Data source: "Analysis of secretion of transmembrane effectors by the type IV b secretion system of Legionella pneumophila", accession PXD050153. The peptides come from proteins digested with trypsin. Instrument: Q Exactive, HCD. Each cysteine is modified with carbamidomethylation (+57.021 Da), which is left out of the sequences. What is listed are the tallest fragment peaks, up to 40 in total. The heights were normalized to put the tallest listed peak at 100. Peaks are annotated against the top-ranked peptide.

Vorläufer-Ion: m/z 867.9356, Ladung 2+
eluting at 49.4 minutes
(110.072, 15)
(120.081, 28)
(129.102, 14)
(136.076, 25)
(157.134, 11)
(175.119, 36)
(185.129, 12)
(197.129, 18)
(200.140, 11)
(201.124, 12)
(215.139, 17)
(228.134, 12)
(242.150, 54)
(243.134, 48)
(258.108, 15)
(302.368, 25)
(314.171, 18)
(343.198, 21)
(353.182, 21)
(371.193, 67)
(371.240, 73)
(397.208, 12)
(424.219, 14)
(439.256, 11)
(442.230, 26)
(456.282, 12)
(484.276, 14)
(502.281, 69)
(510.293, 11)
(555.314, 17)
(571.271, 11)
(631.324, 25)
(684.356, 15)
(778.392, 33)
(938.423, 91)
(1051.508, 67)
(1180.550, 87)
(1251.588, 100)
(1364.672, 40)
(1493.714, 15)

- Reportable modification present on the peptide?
  None to report.

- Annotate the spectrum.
  175.119 is y1; 371.240 is y3; 502.281 is y4; 631.324 is y5; 778.392 is y6; 938.423 is y7; 1051.508 is y8; 1180.550 is y9; 1251.588 is y10; 1364.672 is y11; 1493.714 is y12; 242.150 is b3; 371.193 is b4; 484.276 is b5; 555.314 is b6; 684.356 is b7; 353.182 is b4-18; 343.198 is a4; 456.282 is a5; 157.134 is AI-28 internal; 185.129 is AI internal; 197.129 is PV internal; 215.139 is IE-28 internal; 243.134 is IE internal; 314.171 is AIE internal; 120.081 is imm(F)

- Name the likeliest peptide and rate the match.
  GAIELAELCFEMPVR
Posterior probability: 99%
Runners-up: none